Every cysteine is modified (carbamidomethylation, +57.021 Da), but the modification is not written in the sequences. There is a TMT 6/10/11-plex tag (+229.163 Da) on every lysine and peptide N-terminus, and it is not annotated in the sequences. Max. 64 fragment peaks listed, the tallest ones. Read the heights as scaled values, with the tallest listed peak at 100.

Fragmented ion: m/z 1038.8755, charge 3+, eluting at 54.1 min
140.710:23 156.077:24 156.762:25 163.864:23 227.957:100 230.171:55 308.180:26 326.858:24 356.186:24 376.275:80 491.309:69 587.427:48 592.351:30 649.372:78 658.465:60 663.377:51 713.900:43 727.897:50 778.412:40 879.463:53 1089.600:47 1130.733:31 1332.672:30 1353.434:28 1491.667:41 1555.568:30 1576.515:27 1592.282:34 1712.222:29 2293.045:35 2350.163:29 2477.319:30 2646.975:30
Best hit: KAPPEQSEEAQEQDPLTEGTDK (secure)
Chemical formula: C124[13C]12H219N30[15N]3O49
Calculated monoisotopic mass: 3113.5973 Da
Precursor error: +2.4 ppm
Backbone bonds with an ion: 11 of 21
Observed mass: 3113.605 Da
Peaks accounted for:
| m/z | ion |
|---|---|
| 376.275 | y_1 |
| 649.372 | y_4 |
| 658.465 | b_2 |
| 230.171 | tag ion |
| 879.463 | y_6 |
| 663.377 | b_8^2+ |
| 727.897 | b_9^2+ |
| 587.427 | b_1 |
| 1089.600 | y_8 |
| 778.412 | y_5 |
| 592.351 | y_3 |
| 1332.672 | y_10 |

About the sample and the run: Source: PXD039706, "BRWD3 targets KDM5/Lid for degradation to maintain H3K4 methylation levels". Sample from Drosophila melanogaster. Experimental condition: material: embryos; time: 18-24 h after egg laying; extract: anti-HA immunoprecipitation; mixed conditions: BRWD3-HA IP and Oregon-R control IP, 3 replicates each. Proteolysis was carried out with trypsin. Instrument: Orbitrap Fusion; fragmentation: HCD.